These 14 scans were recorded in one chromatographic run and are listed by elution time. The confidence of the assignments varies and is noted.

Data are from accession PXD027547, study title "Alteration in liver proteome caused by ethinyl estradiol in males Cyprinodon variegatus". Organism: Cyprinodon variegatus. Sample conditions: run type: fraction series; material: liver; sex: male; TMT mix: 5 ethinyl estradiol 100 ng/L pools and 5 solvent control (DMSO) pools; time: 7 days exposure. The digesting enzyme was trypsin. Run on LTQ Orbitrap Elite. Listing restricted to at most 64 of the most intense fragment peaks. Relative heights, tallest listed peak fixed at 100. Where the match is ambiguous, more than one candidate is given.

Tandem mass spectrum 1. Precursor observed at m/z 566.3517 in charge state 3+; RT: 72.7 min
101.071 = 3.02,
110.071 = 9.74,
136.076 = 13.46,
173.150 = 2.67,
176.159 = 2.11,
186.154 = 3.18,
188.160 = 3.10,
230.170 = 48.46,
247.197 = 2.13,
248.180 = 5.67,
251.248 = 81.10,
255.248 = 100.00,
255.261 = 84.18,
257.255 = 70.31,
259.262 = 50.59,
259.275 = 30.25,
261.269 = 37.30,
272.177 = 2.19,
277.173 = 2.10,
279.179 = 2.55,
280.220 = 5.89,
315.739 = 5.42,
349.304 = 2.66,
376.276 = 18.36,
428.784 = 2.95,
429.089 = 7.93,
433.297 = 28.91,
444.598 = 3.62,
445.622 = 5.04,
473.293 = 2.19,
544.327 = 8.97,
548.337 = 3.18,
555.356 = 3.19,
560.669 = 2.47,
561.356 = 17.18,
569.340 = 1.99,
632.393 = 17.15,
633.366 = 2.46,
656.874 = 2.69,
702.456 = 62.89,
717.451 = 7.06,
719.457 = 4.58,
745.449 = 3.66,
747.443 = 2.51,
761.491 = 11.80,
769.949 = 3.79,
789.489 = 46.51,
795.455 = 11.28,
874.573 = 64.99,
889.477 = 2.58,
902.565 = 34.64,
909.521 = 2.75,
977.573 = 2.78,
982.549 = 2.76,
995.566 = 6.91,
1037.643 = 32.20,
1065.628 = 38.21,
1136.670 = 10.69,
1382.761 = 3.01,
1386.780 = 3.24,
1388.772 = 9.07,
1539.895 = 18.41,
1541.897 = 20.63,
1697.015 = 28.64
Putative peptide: (+229.16)-K(+229.16)DSLYAQGK(+229.16) (fairly high, 90%)
Labelled peaks:
mz,ion
874.573,a4
702.456,b2
230.170,tag ion
789.489,b3
1065.628,b5
902.565,b4
1037.643,a5
433.297,y2
1697.015,p
376.276,y1
561.356,y3
632.393,y4
136.076,immonium Y
761.491,a3
795.455,y5
1136.670,b6
544.327,y3-NH3
995.566,y7
101.071,immonium Q
560.669,p-NH3+++

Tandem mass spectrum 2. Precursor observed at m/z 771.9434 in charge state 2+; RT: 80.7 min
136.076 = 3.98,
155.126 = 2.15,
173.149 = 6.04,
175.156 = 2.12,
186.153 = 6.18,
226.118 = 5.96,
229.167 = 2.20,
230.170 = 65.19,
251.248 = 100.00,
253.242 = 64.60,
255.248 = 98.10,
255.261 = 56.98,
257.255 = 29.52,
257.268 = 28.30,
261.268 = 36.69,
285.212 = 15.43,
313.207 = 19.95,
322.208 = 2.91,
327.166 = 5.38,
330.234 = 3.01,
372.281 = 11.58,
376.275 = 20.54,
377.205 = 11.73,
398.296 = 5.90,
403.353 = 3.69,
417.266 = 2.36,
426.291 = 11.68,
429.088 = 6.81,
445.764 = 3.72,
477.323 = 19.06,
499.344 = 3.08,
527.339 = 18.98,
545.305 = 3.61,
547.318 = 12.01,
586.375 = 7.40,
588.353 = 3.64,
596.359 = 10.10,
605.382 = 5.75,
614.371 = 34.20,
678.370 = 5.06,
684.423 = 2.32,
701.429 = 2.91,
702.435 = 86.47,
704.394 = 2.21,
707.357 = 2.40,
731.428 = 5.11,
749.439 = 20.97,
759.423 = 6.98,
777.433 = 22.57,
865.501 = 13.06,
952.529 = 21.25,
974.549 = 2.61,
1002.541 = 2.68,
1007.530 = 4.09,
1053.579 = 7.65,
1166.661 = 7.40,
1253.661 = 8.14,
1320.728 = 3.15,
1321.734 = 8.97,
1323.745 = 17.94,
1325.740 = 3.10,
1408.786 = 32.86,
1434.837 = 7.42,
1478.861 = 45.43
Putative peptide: (+229.16)-M(+15.99)LTSYPQTK(+229.16) (fairly high, 90%)
Labelled peaks:
mz,ion
702.435,y4
230.170,tag ion
614.371,b4-CH4SO
777.433,b5-CH4SO
952.529,y6
376.275,y1
477.323,y2
527.339,b3-CH4SO
865.501,y5
377.205,b1
426.291,b2-CH4SO
1053.579,y7
1166.661,y8
605.382,y3
678.370,b4
136.076,immonium Y
588.353,y3-NH3
1002.541,b7-CH4SO
684.423,y4-H2O

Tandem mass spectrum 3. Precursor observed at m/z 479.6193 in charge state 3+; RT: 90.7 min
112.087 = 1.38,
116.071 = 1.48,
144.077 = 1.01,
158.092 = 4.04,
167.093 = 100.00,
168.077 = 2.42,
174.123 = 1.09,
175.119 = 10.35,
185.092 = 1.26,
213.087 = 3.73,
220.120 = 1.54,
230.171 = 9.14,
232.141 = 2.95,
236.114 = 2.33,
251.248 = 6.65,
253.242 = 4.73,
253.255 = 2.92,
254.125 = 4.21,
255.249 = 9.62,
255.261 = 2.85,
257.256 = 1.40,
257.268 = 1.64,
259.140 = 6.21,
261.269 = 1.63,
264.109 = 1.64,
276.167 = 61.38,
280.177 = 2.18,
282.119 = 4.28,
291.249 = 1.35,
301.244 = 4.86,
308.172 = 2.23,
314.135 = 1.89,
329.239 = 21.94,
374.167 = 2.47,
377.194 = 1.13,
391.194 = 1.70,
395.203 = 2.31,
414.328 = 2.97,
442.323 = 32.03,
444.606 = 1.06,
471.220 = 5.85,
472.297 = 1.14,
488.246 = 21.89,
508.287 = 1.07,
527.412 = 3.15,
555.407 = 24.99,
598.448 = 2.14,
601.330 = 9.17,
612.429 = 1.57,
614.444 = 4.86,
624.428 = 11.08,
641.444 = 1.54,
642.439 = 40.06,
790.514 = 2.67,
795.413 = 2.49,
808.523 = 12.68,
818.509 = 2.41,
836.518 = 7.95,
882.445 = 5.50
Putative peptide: (+229.16)-VLISH(+57.02)LPDTR (fairly high, 90%)
Labelled peaks:
mz,ion
276.167,y2
642.439,b4
442.323,b2
555.407,b3
329.239,b1
488.246,y4
808.523,a5
624.428,b4-H2O
175.119,y1
601.330,y5
230.171,tag ion
836.518,b5
259.140,y2-NH3
471.220,y4-NH3
882.445,y7
301.244,a1
614.444,a4
282.119,int(SH(+57.02))
254.125,int(SH(+57.02)-CO)
158.092,y1-NH3
213.087,int(PD)
527.412,a3
414.328,a2
795.413,y6
374.167,y3-NH3
818.509,b5-H2O
236.114,y4-NH3++
395.203,int(ISH(+57.02))
308.172,int(H(+57.02)L)
280.177,int(H(+57.02)L-CO)
314.135,int(PDT)
391.194,y3
264.109,int(SH(+57.02)-H2O)
112.087,immonium R-NH3
185.092,int(PD-CO)
377.194,int(ISH(+57.02)-H2O)
508.287,int(LISH(+57.02))

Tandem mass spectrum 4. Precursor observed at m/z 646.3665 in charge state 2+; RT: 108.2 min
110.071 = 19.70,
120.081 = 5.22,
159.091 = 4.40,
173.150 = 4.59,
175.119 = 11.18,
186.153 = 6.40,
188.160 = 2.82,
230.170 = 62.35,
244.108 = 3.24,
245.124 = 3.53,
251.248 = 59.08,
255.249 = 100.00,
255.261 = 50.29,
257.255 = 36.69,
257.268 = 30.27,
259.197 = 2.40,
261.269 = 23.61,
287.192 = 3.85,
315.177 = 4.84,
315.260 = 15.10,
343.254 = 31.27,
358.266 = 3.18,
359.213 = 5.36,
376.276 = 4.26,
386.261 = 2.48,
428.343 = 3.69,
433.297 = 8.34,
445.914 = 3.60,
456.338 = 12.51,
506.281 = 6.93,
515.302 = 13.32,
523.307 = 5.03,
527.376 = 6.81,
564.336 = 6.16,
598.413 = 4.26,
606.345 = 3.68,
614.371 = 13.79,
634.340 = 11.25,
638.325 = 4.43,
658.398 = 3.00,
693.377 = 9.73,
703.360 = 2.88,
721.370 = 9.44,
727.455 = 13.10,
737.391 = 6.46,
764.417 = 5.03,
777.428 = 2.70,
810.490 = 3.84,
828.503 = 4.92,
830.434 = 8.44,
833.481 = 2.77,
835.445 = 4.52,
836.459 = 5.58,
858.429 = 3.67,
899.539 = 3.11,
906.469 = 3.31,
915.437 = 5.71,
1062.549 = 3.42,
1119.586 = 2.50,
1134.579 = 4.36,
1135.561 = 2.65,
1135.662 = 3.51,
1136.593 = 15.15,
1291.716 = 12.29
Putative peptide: (+229.16)-GVEVLTAMSR (fairly high, 90%)
Labelled peaks:
mz,ion
230.170,tag ion
614.371,b4
515.302,b3
727.455,b5
1291.716,p
175.119,y1
828.503,b6
287.192,b1
810.490,b6-H2O
245.124,y2-NH3
906.469,y8
358.266,a2
899.539,b7
777.428,y7
386.261,b2
259.197,a1

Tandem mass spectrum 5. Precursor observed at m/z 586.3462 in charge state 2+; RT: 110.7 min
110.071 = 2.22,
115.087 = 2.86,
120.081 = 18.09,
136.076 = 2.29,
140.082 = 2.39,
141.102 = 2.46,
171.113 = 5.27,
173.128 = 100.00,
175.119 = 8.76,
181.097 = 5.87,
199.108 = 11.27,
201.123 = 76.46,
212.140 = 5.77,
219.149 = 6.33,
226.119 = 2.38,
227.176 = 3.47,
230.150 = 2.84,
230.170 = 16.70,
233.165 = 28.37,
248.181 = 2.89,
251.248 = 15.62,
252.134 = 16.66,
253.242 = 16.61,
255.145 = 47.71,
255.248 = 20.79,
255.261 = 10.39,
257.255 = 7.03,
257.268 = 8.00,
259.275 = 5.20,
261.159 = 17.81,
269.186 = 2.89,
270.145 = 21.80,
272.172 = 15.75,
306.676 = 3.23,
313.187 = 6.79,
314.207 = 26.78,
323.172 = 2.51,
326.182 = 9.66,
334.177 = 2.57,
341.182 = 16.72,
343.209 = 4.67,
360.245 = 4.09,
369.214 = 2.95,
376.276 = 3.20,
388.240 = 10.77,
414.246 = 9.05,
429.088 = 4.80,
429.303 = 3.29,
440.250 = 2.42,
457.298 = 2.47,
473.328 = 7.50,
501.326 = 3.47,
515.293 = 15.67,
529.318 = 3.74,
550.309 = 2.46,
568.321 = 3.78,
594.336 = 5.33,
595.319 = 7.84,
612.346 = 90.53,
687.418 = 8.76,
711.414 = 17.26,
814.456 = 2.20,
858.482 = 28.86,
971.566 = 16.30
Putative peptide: SILFVPTAAPR (high, 99%)
Labelled peaks:
mz,ion
173.128,a2
612.346,y6
201.123,b2
255.145,y2-NH3
858.482,y8
233.165,int(LF-CO)
314.207,b3
270.145,int(PTA)
120.081,immonium F
261.159,int(LF)
711.414,y7
341.182,int(PTAA)
252.134,int(PTA-H2O)
971.566,y9
272.172,y2
515.293,y5
199.108,int(PT)
326.182,y3-NH3
414.246,y4
175.119,y1
595.319,y6-NH3
181.097,int(PT-H2O)
594.336,y6-H2O
171.113,int(PT-CO)
343.209,y3
227.176,int(IL)
306.676,y6++
369.214,int(VPTA)

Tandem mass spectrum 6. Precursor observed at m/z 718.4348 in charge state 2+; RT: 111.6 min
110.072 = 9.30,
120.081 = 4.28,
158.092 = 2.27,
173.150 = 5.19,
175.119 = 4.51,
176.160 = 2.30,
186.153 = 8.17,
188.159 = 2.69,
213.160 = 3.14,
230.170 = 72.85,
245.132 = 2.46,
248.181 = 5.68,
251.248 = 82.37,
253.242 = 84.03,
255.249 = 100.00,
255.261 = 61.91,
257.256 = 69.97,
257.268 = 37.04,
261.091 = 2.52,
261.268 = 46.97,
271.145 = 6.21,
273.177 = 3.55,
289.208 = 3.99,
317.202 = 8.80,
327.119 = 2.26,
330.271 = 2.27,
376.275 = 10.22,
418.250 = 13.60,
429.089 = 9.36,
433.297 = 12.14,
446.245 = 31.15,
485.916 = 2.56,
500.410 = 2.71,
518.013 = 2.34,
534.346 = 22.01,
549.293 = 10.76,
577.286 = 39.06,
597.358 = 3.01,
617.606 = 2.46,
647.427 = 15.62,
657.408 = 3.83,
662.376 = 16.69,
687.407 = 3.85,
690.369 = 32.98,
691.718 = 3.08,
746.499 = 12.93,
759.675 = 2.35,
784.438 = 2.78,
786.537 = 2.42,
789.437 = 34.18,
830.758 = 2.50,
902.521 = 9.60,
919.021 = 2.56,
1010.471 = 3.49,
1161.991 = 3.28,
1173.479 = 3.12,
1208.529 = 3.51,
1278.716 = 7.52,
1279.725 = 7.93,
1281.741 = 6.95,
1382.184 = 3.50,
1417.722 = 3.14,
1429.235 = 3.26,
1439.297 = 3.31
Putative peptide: (+229.16)-SEMIVITGK(+229.16) (high, 99%)
Labelled peaks:
mz,ion
230.170,tag ion
577.286,b3
789.437,b5
690.369,b4
446.245,b2
534.346,y3
662.376,a4
647.427,y4
418.250,a2
746.499,y5
433.297,y2
549.293,a3
376.275,y1
902.521,b6
317.202,b1
289.208,a1

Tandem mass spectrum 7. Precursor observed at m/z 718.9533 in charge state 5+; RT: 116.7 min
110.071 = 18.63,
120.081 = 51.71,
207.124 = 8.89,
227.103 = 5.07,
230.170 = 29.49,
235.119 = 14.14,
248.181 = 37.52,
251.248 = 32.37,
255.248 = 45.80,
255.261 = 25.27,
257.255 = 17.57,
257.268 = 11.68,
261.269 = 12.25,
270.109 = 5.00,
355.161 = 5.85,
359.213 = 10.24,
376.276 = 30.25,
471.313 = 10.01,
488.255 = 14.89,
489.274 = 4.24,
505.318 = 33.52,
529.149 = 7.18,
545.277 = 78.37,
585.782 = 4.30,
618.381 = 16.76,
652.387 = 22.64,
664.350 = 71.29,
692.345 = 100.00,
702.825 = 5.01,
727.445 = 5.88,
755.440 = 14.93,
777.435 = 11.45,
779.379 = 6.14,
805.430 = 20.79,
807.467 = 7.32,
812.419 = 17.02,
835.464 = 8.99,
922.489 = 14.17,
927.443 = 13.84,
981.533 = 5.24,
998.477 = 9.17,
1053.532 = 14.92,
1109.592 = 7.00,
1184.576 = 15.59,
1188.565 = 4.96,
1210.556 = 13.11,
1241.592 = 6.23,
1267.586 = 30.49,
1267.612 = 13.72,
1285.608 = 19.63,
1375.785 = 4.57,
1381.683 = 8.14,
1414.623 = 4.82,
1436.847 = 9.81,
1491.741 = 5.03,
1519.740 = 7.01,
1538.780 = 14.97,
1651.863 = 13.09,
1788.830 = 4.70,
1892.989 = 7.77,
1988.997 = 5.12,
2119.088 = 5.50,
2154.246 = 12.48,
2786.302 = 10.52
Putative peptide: (+229.16)-TN(+0.98)GVHSEEDSDLFAEATVELSLDSPRTERR (low, 60%); (+229.16)-GTC(+57.02)M(+15.99)GSPLGK(+229.16)PTC(+57.02)RC(+57.02)PVGFSGPFC(+57.02)EK(+229.16) (very low, 10%)
Labelled peaks (first sequence):
mz,ion
120.081,immonium F
230.170,tag ion
110.071,immonium H
359.213,y5++

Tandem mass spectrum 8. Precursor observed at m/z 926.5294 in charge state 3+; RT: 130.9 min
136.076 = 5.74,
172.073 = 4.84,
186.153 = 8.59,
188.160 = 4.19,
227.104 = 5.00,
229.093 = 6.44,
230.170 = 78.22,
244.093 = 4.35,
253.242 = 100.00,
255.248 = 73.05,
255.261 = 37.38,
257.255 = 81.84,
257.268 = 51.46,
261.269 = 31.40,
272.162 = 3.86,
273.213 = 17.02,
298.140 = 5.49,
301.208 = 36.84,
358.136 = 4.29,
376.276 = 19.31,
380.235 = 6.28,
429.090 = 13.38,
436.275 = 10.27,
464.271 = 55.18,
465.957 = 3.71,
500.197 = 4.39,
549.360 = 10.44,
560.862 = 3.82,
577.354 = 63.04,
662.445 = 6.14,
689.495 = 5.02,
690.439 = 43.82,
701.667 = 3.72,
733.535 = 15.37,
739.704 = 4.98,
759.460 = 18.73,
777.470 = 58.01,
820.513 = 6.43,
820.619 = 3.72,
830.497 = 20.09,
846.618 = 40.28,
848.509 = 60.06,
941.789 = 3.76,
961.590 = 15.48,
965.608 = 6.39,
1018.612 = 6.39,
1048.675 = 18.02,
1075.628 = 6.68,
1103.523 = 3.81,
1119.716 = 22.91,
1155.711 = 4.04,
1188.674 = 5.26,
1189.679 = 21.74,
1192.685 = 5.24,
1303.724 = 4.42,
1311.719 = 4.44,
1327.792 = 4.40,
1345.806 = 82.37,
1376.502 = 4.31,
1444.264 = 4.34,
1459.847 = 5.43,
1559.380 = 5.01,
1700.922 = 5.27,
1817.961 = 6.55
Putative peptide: (+229.16)-AYLLSALGGNENPEASDIK(+229.16)K(+229.16) (high, 99%)
Labelled peaks:
mz,ion
1345.806,y8
230.170,tag ion
577.354,b3
848.509,b6
777.470,b5
464.271,b2
690.439,b4
846.618,y3
301.208,b1
1119.716,y6
1189.679,b10
830.497,b6-H2O
376.276,y1
759.460,b5-H2O
1048.675,y5
273.213,a1
961.590,b7
733.535,y2
549.360,a3
436.275,a2
1075.628,b9
229.093,int(GGN)
820.513,a6
1018.612,b8
662.445,a4
136.076,immonium Y
298.140,int(PEA)
1459.847,y9
227.104,int(PE)
172.073,int(GN)
1327.792,y8-H2O
500.197,int(PEASD)
244.093,int(NE)
358.136,int(NEN)
272.162,int(LSA)

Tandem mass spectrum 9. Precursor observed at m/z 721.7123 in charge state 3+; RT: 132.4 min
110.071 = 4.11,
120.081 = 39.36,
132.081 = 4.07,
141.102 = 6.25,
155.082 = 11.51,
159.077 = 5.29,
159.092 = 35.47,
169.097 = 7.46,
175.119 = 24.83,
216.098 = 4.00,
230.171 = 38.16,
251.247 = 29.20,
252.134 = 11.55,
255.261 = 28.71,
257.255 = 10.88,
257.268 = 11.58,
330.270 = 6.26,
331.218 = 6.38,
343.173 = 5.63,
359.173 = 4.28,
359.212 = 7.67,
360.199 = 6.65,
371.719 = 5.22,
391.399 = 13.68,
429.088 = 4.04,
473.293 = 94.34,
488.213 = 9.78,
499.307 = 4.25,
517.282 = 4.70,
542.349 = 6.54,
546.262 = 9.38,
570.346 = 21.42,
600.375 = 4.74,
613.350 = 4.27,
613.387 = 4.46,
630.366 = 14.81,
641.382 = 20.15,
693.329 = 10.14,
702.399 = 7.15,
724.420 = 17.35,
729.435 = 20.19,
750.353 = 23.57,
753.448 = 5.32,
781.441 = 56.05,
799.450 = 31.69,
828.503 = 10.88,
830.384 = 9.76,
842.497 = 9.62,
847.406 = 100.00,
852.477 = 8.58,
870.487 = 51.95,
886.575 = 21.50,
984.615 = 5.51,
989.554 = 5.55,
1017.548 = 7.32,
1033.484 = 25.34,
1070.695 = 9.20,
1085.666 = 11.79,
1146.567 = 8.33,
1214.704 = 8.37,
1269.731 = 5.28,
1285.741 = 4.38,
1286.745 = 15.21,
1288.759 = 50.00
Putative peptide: K(+229.16)DPATGAFLWPGFGENAR (high, 99%)
Labelled peaks:
mz,ion
847.406,y8
473.293,b2
781.441,b6-H2O
870.487,b7
120.081,immonium F
230.171,tag ion
159.092,immonium W
799.450,b6
1033.484,y9
175.119,y1
750.353,y7
570.346,b3
641.382,b4
724.420,b5-H2O
155.082,int(PG)
693.329,y6
488.213,int(PGFGE)
830.384,y8-NH3
842.497,a7
546.262,y5
852.477,b7-H2O
1146.567,y10
169.097,int(PA)
1017.548,b8
360.199,y3
542.349,a3
330.270,a1
141.102,int(PA-CO)
343.173,y3-NH3
159.077,int(TG)
371.719,b5++
613.387,a4
359.173,int(PGFG)

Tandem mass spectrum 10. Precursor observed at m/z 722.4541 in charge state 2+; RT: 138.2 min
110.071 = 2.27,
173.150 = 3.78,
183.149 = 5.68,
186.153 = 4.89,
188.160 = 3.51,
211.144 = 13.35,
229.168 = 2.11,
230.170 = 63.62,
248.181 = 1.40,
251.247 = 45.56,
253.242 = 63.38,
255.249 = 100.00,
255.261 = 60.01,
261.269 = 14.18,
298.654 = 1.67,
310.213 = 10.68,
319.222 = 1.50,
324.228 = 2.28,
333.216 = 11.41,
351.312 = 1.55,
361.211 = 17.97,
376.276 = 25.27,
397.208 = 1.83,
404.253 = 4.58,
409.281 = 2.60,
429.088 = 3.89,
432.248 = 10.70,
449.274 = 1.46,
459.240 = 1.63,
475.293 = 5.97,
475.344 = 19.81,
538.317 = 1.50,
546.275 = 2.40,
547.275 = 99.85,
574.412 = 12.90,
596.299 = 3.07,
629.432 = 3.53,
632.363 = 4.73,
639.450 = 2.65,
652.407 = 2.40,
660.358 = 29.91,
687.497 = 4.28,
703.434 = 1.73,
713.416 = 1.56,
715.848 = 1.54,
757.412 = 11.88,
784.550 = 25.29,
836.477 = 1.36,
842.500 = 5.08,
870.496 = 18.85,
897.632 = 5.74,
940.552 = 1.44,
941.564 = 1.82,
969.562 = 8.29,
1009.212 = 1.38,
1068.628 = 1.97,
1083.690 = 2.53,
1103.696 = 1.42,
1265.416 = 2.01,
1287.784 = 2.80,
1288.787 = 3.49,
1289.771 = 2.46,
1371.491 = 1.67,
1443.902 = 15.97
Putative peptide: (+229.16)-MADLPLVVK(+229.16) (high, 99%)
Labelled peaks:
mz,ion
547.275,b3
230.170,tag ion
660.358,b4
784.550,y5
376.276,y1
475.344,y2
870.496,b6
361.211,b1
1443.902,p
574.412,y3
757.412,b5
333.216,a1
432.248,b2
310.213,int(PLV)
969.562,b7
897.632,y6
842.500,a6
632.363,a4
404.253,a2
687.497,y4
409.281,int(PLVV)
1083.690,y8
324.228,int(LPL)
1068.628,b8
397.208,int(ADLP)
941.564,a7

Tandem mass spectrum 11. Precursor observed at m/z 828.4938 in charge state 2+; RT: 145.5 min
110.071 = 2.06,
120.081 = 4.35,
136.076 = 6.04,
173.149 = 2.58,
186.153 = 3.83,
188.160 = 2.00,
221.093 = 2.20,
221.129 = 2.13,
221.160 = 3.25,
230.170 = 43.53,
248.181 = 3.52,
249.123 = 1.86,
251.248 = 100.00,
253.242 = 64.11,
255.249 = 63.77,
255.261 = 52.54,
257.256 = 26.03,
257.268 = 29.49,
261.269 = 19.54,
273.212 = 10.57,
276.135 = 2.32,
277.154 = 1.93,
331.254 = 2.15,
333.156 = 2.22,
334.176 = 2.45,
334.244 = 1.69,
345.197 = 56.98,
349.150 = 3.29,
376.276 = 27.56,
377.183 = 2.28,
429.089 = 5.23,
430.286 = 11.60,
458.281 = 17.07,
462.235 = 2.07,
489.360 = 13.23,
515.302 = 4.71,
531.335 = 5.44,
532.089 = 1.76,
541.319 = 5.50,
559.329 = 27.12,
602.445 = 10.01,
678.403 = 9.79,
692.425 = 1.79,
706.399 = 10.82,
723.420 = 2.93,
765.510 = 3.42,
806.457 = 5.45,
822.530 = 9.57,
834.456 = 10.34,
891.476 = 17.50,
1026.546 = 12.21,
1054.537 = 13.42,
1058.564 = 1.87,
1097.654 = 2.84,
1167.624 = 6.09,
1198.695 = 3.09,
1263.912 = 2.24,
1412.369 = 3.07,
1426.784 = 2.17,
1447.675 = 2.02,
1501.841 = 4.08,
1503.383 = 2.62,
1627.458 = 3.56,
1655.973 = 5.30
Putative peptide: (+229.16)-DITFQGYLIK(+229.16) (high, 99%)
Labelled peaks:
mz,ion
345.197,b1
230.170,tag ion
376.276,y1
559.329,b3
891.476,b6
458.281,b2
1054.537,b7
489.360,y2
1026.546,a7
430.286,a2
706.399,b4
834.456,b5
602.445,y3
678.403,a4
822.530,y5
1167.624,b8
136.076,immonium Y
541.319,b3-H2O
806.457,a5
531.335,a3
1655.973,p
120.081,immonium F
765.510,y4
349.150,int(QGY)
1198.695,y8
1097.654,y7
334.176,int(GYL)
377.183,int(TFQ)
333.156,int(FQG)
462.235,int(QGYL)

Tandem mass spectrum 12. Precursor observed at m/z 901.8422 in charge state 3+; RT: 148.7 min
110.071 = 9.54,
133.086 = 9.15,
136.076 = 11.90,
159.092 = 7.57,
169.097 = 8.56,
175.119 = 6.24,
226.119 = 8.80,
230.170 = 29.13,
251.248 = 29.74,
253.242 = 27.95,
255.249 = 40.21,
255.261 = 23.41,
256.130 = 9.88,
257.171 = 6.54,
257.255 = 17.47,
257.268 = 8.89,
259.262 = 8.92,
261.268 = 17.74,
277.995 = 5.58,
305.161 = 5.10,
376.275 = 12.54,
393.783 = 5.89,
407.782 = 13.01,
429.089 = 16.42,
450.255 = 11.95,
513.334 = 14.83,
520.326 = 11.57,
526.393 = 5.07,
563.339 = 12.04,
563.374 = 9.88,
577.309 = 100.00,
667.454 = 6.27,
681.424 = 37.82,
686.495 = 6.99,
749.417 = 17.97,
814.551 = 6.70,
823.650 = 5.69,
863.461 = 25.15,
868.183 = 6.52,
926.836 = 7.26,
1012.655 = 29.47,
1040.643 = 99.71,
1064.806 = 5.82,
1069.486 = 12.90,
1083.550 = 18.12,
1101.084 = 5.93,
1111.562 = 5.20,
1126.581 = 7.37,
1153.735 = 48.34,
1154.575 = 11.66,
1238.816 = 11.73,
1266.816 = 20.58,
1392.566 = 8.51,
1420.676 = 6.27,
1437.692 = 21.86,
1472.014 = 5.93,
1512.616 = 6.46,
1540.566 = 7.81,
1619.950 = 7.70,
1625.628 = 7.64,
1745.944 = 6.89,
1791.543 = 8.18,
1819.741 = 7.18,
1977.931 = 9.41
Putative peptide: (+229.16)-VK(+229.16)QPELLPASLTFEDPSAFR (fairly high, 90%)
Labelled peaks:
mz,ion
577.309,y5
1040.643,b5
1153.735,b6
1012.655,a5
230.170,tag ion
1437.692,y13
1266.816,b7
407.782,b3++
1069.486,y9
1238.816,a7
256.130,int(PAS)
686.495,b2
814.551,b3
1420.676,y13-NH3
175.119,y1
305.161,y2-NH3

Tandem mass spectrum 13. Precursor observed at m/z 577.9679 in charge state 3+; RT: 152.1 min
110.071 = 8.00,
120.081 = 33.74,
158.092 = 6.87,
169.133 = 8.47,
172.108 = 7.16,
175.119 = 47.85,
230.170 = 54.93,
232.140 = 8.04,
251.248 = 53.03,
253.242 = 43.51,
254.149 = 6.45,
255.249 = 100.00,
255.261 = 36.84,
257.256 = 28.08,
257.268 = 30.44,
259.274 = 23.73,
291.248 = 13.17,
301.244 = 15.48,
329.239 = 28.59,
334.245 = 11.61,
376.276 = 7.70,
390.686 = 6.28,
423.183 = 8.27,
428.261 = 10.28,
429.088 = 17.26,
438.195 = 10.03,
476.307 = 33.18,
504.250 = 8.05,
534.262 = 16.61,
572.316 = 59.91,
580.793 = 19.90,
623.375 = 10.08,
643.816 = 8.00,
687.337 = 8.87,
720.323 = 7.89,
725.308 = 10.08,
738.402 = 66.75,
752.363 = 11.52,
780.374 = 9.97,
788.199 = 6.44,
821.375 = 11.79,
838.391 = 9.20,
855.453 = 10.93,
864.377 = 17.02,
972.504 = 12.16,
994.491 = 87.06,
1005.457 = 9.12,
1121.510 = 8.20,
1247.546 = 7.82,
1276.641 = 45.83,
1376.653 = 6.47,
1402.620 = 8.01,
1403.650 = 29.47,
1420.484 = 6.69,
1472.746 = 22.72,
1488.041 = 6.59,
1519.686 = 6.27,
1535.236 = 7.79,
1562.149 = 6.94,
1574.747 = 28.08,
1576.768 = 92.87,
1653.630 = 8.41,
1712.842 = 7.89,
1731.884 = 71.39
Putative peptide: (+229.16)-VFFDITADGSPVGR and a sodium ion in place of a proton (+21.982 Da), position not fixed by the fragments (fairly high, 90%)
Labelled peaks:
mz,ion
994.491,y10
1731.884,p
738.402,b4
572.316,y6
230.170,tag ion
175.119,y1
120.081,immonium F
476.307,b2
1403.650,y13
329.239,b1
864.377,y9-NH3
301.244,a1
428.261,y4
623.375,b3
423.183,int(ITAD(+21.98))
232.140,y2
158.092,y1-NH3
254.149,int(PVG)
390.686,y8++

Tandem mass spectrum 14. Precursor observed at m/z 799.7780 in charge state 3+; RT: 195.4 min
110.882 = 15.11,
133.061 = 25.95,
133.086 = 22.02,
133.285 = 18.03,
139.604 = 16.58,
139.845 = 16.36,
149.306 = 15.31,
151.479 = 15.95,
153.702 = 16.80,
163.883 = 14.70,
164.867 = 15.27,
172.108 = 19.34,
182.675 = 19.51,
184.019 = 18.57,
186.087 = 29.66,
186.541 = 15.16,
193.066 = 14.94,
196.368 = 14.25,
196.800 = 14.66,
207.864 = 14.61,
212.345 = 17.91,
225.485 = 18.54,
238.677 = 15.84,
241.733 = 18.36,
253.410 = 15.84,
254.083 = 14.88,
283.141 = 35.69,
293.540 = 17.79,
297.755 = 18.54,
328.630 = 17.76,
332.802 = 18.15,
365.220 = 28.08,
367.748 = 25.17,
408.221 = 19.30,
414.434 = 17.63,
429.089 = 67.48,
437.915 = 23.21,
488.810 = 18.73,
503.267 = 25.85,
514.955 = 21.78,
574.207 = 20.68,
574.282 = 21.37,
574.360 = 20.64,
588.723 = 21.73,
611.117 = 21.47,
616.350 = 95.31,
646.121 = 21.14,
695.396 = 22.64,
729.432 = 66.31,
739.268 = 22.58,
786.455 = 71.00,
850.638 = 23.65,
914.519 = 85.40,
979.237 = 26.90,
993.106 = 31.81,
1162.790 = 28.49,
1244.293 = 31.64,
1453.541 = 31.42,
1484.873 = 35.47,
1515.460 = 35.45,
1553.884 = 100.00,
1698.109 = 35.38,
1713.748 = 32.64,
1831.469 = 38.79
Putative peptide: (+229.16)-DASLLGQVVLGSSSGPGQGLLVN (fairly high, 85%)
Labelled peaks:
mz,ion
616.350,b4
914.519,b7
786.455,b6
729.432,b5
283.141,int(PGQ)
133.061,y1
503.267,b3